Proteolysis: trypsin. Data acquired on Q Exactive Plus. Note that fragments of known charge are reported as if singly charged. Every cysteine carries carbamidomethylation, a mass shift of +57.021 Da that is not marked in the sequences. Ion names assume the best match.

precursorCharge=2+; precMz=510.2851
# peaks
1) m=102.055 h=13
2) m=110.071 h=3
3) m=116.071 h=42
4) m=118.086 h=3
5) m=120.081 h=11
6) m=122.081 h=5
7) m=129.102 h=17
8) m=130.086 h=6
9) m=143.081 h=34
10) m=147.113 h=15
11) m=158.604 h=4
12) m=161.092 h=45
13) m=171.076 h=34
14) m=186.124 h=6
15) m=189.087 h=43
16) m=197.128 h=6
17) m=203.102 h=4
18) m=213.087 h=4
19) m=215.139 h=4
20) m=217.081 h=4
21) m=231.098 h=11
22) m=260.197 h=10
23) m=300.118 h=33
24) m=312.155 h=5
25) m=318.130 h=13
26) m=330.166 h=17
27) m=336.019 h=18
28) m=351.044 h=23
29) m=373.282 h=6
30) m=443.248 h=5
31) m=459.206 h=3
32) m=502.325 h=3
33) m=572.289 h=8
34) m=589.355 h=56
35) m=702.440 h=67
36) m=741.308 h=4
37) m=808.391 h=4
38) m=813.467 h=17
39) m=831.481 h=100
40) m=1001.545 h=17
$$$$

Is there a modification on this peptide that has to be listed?
None to report.

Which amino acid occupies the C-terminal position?
Lysine (K)

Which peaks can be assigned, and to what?
831.481 is y7, 702.440 is y6, 589.355 is y5, 161.092 is a2, 189.087 is b2, 171.076 is b2-H2O, 300.118 is b3-H2O, 330.166 is int. EIS, 129.102 is y1-H2O, 813.467 is y7-H2O, 147.113 is y1, 102.055 is immonium E, 318.130 is b3, 231.098 is int. TE, 260.197 is y2, 373.282 is y3, 130.086 is y1-NH3, 443.248 is int. ISEL, 312.155 is int. EIS-H2O, 217.081 is int. SE, 203.102 is int. TE-CO, 213.087 is int. TE-H2O, 502.325 is y4, 459.206 is int. EISE

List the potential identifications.
STEISELIK (confidence 0.99)

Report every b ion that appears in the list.
b2 and b3.

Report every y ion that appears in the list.
y1, y2, y3, y4, y5, y6 and y7.

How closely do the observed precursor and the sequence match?
Calc. m/z 510.2846, error +1.0 ppm.